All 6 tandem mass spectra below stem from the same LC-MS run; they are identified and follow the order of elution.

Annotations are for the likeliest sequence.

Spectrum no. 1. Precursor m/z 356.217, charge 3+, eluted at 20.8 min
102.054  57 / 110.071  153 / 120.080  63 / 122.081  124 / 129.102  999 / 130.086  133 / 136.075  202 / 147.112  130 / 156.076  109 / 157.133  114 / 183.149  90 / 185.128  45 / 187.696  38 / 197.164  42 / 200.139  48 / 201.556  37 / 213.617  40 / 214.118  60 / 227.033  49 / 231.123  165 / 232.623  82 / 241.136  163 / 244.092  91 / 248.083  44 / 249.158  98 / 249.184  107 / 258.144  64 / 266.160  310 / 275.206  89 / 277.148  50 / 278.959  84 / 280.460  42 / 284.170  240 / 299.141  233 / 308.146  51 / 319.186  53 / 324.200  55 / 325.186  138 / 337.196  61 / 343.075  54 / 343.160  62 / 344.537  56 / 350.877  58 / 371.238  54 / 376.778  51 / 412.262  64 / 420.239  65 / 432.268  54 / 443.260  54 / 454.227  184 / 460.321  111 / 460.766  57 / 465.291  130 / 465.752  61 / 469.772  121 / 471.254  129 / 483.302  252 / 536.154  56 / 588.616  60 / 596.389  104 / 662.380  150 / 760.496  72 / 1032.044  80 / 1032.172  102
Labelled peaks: y1 +K (147.112), y2 +H (284.170), y3 +K (412.262), y4 +A (483.302), y5 +I (596.389), y7^2+ +NE (420.239), y8^2+ +V (469.772), b4 (471.254), b8^2+ (460.766), y1-H2O (129.102), y1-NH3 (130.086), y2-H2O (266.160), y4-H2O (465.291), b3-H2O (324.200), b3-NH3 (325.186), b4-NH3 (454.227), b6-H2O^2+ (319.186), a4 (443.260), int AKH (337.196), int VNE (343.160), immonium E (102.054), immonium H (110.071)
ID: KVNEIAKHK [secure, 99%]
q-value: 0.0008 | Protein: Dynactin subunit 2 (DCTN2, Q13561)

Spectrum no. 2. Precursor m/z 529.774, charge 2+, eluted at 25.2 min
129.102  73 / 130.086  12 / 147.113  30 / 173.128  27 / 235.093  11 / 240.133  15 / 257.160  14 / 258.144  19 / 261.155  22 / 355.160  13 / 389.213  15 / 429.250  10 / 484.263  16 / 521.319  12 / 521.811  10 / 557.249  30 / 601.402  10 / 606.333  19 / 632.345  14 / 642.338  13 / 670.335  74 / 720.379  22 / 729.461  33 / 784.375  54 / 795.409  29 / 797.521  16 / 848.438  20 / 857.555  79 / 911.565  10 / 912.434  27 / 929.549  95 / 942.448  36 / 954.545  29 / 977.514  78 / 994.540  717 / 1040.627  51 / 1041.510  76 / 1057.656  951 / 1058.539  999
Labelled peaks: y1 +K (147.113), y3 +NQ (389.213), b5 (557.249), b6 +I (670.335), b7 +N (784.375), b8 +Q (912.434), y1-H2O (129.102), y1-NH3 (130.086), y2-H2O (257.160), y2-NH3 (258.144), b6-CH4SO (606.333), b7-CH4SO (720.379), b8-CH4SO (848.438), a6 (642.338), p (1058.539)
ID: [Gln->pyro-Glu]-QM[Oxidation]RAAINQK [probable, 90%]
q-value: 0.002 | Protein: Transcription and mRNA export factor ENY2 (ENY2, Q9NPA8)

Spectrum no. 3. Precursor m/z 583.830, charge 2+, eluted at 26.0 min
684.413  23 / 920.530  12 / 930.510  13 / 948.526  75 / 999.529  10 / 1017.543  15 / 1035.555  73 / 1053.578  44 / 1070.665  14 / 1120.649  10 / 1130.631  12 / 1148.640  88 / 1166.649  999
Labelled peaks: b6 (684.413), b8 +TY (948.526), b9 +S (1035.555), b8-H2O (930.510), b9-H2O (1017.543), a8 (920.530), p (1166.649)
ID: RPSSKKTYSL [probable, 90%]
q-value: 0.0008 | Protein: Kinesin-like protein KIF20B (KIF20B, Q96Q89)

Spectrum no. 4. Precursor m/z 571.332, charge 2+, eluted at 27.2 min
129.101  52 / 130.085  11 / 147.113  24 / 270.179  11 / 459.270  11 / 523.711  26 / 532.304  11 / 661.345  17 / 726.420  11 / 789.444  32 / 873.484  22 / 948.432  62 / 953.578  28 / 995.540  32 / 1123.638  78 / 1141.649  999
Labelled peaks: y1 +K (147.113), y5 (532.304), y6 +E (661.345), y7 +K (789.444), y8^2+ +K (459.270), b9 (995.540), y1-H2O (129.101), y1-NH3 (130.085), p (1141.649)
ID: [Gln->pyro-Glu]-QLKKENGTLK [probable, 90%]
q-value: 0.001 | Protein: Cyclic AMP-dependent transcription factor ATF-6 alpha (ATF6, P18850)

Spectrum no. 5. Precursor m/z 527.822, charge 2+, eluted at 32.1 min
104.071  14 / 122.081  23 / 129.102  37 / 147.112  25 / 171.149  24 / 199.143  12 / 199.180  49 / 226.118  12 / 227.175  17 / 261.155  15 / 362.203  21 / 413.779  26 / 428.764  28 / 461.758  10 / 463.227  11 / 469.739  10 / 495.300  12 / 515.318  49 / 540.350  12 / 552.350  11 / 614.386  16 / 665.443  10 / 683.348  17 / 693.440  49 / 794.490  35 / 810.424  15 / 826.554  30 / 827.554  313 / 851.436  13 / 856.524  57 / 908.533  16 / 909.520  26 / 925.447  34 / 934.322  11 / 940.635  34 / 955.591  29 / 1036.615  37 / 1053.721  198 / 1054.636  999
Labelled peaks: y1 +K (147.112), y2 +N (261.155), y3 +T (362.203), b2 +IL (227.175), b6 (693.440), b7 +T (794.490), b8 +N (908.533), y1-H2O (129.102), a2 (199.180), a6 (665.443), p (1054.636)
ID: ILRNPVTNK [probable, 90%]
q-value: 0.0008 | Protein: U2 small nuclear ribonucleoprotein A' (SNRPA1, P09661)
Likely co-fragmented peptide: VVNKVPLTGK (2+), giving b2 (199.143), y5 (515.318), b5 (540.350), y6 (614.386), y8 (856.524), y9 (955.591)

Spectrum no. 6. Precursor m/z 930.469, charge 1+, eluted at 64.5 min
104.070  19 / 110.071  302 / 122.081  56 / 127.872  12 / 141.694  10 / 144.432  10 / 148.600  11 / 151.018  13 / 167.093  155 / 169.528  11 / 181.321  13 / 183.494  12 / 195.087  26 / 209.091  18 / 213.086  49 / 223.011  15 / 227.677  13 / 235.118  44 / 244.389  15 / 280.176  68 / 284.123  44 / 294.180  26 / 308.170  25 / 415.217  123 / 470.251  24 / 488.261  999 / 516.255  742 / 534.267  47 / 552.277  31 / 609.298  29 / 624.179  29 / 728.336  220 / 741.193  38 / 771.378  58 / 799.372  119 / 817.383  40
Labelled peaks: y4 (415.217), y5 +H (552.277), y6 +G (609.298), b2 +[Gln->pyro-Glu]-QP (209.091), b5 +IGH (516.255), b7 +PD (728.336), b8 +A (799.372), y5-H2O (534.267), a3 (294.180), a5 (488.261), a8 (771.378), int GH-CO (167.093), int GH (195.087), int PD (213.086), int HP (235.118), int PDA (284.123), int IGH (308.170), immonium H (110.071)
ID: [Gln->pyro-Glu]-QPIGHPDAL [secure, 99%]
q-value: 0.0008 | Protein: POLG alternative reading frame (POLGARF, A0A3B3IS91)

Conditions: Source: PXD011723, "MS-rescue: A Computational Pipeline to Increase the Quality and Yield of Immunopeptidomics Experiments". Taxon: Homo sapiens. Recorded for this sample: strain: Jurkat; material: cells; health: T-cell acute lymphoblastic leukemia; treatment: lysis with sodium deoxycholate; dose: 0.25% (w/v); extract: HLA class I immunoprecipitation (W6/32); fraction: pooled odd fractions. Note that the peptides were measured with no protease digestion. For these measurements the instrument was Orbitrap Fusion Lumos.